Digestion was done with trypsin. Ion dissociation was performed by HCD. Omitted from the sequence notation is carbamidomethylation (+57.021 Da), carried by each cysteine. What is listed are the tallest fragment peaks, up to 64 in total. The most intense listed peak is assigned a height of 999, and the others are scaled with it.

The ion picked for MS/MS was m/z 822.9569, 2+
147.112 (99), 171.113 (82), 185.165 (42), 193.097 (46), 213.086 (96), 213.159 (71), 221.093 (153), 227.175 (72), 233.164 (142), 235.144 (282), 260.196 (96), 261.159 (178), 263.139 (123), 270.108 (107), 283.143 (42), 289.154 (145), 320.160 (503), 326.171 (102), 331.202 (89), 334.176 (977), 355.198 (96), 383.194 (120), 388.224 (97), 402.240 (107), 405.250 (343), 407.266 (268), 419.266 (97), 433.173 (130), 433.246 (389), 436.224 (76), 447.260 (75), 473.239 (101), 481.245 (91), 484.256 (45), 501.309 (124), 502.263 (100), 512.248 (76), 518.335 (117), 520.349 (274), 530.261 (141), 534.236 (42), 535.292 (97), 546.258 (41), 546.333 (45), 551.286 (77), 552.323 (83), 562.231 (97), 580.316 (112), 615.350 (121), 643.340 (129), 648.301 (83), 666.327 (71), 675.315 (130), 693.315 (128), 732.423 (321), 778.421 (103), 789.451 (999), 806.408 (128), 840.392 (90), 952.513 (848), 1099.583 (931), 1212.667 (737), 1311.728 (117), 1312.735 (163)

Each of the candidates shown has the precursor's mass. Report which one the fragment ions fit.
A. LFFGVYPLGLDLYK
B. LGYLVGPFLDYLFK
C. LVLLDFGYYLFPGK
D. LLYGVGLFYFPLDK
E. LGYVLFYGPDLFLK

Choice E, LGYVLFYGPDLFLK. Tally of matched b and y ions: 2 for A, 8 for B, 2 for C, 5 for D and 14 for E.

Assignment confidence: very strong
Matched peaks: 789.451 (y7) | 334.176 (b3) | 1099.583 (y9) | 952.513 (y8) | 1212.667 (y10) | 320.160 (GYV internal) | 433.246 (b4) | 405.250 (a4) | 732.423 (y6) | 235.144 (YV-CO internal) | 520.349 (y4) | 407.266 (y3) | 261.159 (LF internal) | 1312.735 (y11 isotope) | 221.093 (GY internal) | 233.164 (LF-CO internal) | 433.173 (YGPD internal) | 263.139 (YV internal) | 383.194 (GPDL internal) | 518.335 (a5) | 1311.728 (y11) | 270.108 (GPD internal) | 326.171 (PDL internal) | 473.239 (PDLF internal) | 147.112 (y1) | 213.086 (PD internal) | 260.196 (y2) | 481.245 (LFYG internal) | 171.113 (b2) | 213.159 (VL internal) | 193.097 (GY-CO internal) | 546.333 (b5) | 185.165 (VL-CO internal)